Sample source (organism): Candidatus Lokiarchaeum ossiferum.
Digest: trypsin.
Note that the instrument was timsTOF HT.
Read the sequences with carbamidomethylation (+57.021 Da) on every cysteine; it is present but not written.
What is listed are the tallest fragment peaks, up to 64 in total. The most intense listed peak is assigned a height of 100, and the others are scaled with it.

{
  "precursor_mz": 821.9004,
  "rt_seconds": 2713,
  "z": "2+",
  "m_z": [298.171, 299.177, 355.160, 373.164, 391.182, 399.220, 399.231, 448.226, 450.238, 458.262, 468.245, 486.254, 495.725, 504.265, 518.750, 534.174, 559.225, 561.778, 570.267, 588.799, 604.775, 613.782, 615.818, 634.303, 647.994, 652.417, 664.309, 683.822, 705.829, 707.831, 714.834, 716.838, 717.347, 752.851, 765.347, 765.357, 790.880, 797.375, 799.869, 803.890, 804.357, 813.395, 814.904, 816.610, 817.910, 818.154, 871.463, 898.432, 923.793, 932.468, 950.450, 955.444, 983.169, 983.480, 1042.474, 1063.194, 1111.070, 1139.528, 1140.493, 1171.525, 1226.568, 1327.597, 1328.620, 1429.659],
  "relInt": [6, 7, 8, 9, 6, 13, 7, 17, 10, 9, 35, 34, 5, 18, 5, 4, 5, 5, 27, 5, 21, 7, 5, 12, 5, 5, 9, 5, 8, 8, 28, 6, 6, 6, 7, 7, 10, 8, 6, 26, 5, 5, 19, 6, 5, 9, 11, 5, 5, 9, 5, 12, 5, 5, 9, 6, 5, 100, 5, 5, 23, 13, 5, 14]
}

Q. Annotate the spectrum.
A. 448.226 y3 +SWR, 634.303 y4 +W, 797.375 y5 +Y, 898.432 y6 +T, 955.444 y7 +G, 1042.474 y8 +S, 1139.528 y9 +P, 570.267 y9++, 1226.568 y10 +S, 613.782 y10++, 1327.597 y11 +T, 664.309 y11++, 714.834 y12++ +T, 765.357 y13++ +T, 504.265 b5, 604.775 y10-H2O++, 705.829 y12-H2O++, 298.171 b3-H2O, 399.220 b4-H2O, 486.254 b5-H2O, 813.395 p-NH3++, 391.182 int TTTS

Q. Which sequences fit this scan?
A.
1. ITTTSPSGTYWSWR (very strong)

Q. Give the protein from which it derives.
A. Proteasome subunit alpha (NEF87_003031, A0ABY6HTK3), residues 150 to 163.

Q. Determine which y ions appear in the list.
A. y3, y4, y5, y6, y7, y8, y9, y10, y11, y12 and y13.

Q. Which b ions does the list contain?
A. b5.